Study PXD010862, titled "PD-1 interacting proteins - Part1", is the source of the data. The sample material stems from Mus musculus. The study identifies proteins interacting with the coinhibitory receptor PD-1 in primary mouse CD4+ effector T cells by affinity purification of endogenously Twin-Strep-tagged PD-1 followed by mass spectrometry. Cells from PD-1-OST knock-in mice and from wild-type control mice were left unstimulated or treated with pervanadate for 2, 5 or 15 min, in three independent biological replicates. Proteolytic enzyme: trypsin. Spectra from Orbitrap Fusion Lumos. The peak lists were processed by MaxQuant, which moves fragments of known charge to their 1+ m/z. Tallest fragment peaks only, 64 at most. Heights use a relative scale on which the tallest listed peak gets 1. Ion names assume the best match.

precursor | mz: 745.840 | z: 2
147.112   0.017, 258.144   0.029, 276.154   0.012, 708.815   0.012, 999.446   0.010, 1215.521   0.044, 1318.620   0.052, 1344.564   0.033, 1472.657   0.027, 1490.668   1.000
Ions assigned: y1+ 147.112, y2+ 276.154, y11+ 1318.620, b8+ 999.446, b10+ 1215.521, b11+ 1344.564, a2+ 258.144, precursor+ 1490.668
Call: [+57.0215]-DLQGRDEQSEEK, 0.35